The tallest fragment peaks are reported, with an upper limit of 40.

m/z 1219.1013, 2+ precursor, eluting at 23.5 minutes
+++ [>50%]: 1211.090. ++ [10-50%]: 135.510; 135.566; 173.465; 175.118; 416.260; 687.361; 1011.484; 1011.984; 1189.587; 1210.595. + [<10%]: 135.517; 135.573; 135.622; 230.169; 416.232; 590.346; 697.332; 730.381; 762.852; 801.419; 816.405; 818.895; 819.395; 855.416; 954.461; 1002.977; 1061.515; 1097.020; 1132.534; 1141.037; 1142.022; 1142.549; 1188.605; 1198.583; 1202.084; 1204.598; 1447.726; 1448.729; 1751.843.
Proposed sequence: [TMT6plex]-ADRDESSPYAAMLAAQDVAAR
Match probability: 0.90
Calculated mass: 2436.1906 Da
Precursor mass error: -1.1 ppm
Explained intensity: 53%
Bonds covered: 8 of 20
Source protein: 40S ribosomal protein S14-like protein (CTHT_0071230, G0SFL1)
Location: 63-83
Organism: Chaetomium thermophilum
Neutral mass: 2436.188 Da
Matched peaks: 175.118 (y1), 230.169 (cleaved tag), 416.232 (b2), 416.260 (y4), 687.361 (b4), 730.381 (y7), 801.419 (y8), 816.405 (b5), 818.895 (b13^2), 819.395 (b13^2+i), 1210.595 (precursor-NH3^2), 1211.090 (precursor-NH3^2+i), 1447.726 (y14), 1448.729 (y14+i)

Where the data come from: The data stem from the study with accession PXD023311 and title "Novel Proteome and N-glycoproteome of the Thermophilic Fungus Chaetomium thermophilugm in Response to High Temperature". Species sampled: Thermochaetoides thermophila. Experimental condition: strain: CGMCC 3.17990; material: mycelium; medium: CCM medium; time: 3 days growth; temperature: 30, 50 and 55 °C mixed in one TMT set; fraction: 11. Cleaved with trypsin. The spectra come from Q Exactive Plus, and fragmentation was by HCD.